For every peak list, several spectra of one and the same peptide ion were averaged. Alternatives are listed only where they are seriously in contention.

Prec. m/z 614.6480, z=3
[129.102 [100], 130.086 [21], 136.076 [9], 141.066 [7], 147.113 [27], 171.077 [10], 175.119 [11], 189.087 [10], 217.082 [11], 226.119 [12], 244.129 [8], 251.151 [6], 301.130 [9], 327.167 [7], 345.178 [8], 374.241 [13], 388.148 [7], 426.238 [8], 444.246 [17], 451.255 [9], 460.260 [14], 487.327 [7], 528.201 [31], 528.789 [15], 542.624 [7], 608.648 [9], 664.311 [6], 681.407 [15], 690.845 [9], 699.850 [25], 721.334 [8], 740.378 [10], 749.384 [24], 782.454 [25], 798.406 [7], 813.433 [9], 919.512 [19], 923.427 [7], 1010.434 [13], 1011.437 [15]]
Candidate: TDKVY[Oxidation]YHHTGHIGGIK 99%
Modified residues: oxidation on Y5
Backbone bonds with an ion: 10 of 15
From protein: Large ribosomal subunit protein uL13 (rplM, P0AA10)
Residues: 70-85
Residues whose order the peaks leave open: T1-D2, Y5-Y6, G10-H11, G13-I15
Fragment assignments: y1-H2O = 129.102; y1-NH3 = 130.086; immonium Y = 136.076; y1 = 147.113; a2 = 189.087; b2 = 217.082; int DK = 244.129; int HI = 251.151; int YH = 301.130; b3-H2O = 327.167; b3 = 345.178; y4 = 374.241; b4-H2O = 426.238; b4 = 444.246; y9-H2O++ = 451.255; y9++ = 460.260; y5 = 487.327; y10++ = 528.789; y14+++ = 542.624; prec-H2O+++ = 608.648; y7 = 681.407; y12-H2O++ = 690.845; y12++ = 699.850; y13-H2O++ = 740.378; y13++ = 749.384; y8 = 782.454; y14++ = 813.433; y9 = 919.512; b7 = 923.427

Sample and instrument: Species sampled: Escherichia coli. Which fragmentation method? HCD.